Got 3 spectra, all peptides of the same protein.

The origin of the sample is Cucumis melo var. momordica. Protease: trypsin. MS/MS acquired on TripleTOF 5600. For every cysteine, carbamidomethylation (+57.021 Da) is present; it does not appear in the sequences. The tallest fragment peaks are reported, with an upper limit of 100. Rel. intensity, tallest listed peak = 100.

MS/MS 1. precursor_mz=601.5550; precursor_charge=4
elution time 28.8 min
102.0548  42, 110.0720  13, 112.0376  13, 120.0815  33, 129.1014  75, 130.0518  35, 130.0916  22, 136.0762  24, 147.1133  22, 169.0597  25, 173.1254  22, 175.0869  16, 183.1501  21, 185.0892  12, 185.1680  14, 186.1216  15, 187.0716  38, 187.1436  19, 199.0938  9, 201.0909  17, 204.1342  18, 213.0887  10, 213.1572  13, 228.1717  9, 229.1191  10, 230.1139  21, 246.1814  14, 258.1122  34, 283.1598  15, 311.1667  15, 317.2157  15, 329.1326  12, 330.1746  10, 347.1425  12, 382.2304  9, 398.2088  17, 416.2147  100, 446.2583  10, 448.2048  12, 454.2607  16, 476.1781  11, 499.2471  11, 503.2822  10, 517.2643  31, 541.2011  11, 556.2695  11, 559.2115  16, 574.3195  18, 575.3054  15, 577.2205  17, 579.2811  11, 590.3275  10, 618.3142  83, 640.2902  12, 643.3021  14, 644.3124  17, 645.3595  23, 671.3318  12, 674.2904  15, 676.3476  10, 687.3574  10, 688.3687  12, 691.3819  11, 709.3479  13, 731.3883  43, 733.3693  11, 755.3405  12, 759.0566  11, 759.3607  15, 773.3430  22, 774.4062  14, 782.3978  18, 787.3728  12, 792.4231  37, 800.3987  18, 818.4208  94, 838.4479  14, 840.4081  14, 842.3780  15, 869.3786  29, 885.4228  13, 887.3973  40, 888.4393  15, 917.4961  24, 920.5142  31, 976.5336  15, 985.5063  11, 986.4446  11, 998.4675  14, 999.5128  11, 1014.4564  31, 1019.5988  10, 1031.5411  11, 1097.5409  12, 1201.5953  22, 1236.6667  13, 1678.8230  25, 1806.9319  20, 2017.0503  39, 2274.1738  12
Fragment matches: a1 (102.0548); immonium F (120.0815); y1-H2O (129.1014); b1 (130.0518); y1 (147.1133); b2-H2O (169.0597); b2 (187.0716); y2-H2O (228.1717); a3 (230.1139); y2 (246.1814); b3 (258.1122); y3 (317.2157); y4 (446.2583); y5 (503.2822); y6 (574.3195); b6-H2O (579.2811); y7 (645.3595); y8-H2O (774.4062); y15²⁺ (782.3978); y8 (792.4231); b8 (840.4081); y9 (920.5142); y10 (1019.5988); y16 (1678.8230); y17 (1806.9319); y19 (2017.0503); y22 (2274.1738)
Suggested sequence: (+42.01)-SGAEPIKDVNDSEVKFAAGEAVK
Conf.: 99%
Competing matches: -

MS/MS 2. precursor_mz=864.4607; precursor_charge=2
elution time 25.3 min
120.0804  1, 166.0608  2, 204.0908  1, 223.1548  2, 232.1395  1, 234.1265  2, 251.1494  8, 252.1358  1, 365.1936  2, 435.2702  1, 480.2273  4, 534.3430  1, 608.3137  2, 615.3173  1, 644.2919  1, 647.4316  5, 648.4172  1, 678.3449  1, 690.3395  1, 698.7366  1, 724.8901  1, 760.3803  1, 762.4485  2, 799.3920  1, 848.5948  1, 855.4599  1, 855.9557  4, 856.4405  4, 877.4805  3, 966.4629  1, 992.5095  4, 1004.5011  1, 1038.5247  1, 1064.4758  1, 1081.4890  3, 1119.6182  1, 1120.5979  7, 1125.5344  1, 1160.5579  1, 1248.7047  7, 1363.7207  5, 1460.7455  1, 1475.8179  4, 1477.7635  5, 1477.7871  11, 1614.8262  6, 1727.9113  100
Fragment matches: immonium F (120.0804); a2 (223.1548); b2 (251.1494); b3 (365.1936); y3 (435.2702); b4 (480.2273); y4 (534.3430); b5 (608.3137); y5 (647.4316); y6 (762.4485); y13-NH3²⁺ (799.3920); parent-H2O²⁺ (855.4599); parent-NH3²⁺ (855.9557); y7 (877.4805); b8 (966.4629); y8 (992.5095); b9-NH3 (1064.4758); b9 (1081.4890); y9 (1120.5979); y10 (1248.7047); y11 (1363.7207); y12-NH3 (1460.7455); y12 (1477.7635); y13 (1614.8262); parent (1727.9113)
Suggested sequence: IHNDKKDDDLVFIR
Conf.: 99%
Competing matches: -

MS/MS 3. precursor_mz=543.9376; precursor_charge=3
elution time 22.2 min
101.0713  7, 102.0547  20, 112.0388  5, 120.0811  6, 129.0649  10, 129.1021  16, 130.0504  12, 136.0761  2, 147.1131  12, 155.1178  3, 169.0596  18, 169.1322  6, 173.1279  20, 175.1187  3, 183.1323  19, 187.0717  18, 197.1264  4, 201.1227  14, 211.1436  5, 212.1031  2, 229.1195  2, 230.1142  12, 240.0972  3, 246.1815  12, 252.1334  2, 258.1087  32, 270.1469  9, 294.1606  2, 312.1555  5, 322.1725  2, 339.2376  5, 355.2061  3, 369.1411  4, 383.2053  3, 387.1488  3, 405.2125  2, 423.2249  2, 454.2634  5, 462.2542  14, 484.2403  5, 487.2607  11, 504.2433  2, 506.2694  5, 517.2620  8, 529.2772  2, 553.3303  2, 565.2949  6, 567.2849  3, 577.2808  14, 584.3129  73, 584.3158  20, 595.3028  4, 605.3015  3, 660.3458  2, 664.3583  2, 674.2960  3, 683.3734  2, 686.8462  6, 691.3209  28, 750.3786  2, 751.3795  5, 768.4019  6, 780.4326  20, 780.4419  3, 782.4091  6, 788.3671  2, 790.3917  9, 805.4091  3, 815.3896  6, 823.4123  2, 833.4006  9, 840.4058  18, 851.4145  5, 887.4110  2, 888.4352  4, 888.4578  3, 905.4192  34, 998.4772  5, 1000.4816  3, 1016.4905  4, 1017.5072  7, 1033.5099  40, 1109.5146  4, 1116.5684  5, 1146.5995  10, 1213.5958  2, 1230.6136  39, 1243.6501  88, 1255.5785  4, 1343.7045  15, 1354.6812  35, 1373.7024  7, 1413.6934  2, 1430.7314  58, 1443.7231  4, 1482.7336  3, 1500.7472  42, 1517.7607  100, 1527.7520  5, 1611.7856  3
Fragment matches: internal GA-CO (101.0713); a1 (102.0547); internal GA (129.0649); y1-H2O (129.1021); b1 (130.0504); y1 (147.1131); b2-H2O (169.0596); b2 (187.0717); internal EV-CO (201.1227); internal PI (211.1436); internal EV (229.1195); a3 (230.1142); b3-H2O (240.0972); y2 (246.1815); b3 (258.1087); internal PIK (339.2376); b4-H2O (369.1411); b4 (387.1488); internal PIKD (454.2634); y4 (462.2542); y9²⁺ (517.2620); internal PIKDV (553.3303); y10-NH3²⁺ (565.2949); y5 (577.2808); y6-NH3 (674.2960); y12²⁺ (686.8462); y6 (691.3209); y7 (790.3917); b8 (840.4058); y8-H2O (887.4110); y8 (905.4192); y9-NH3 (1016.4905); y9 (1033.5099); y10 (1146.5995); y11 (1243.6501); b12 (1255.5785); y12-H2O (1354.6812); y13 (1443.7231); y14-H2O (1482.7336); y14 (1500.7472)
Suggested sequence: (+42.01)-SGAEPIKDVNDSEVK
Conf.: 99%
Competing matches: -

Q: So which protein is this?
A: Cystatin Hv-CPI6 (E5676_scaffold836G00250, A0A5A7SX36).

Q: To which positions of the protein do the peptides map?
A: SGAEPIKDVNDSEVK (2-16), SGAEPIKDVNDSEVKFAAGEAVK (2-24), IHNDKKDDDLVFIR (25-38).

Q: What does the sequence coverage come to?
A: They cover 36% of the protein, 37 of its 103 residues.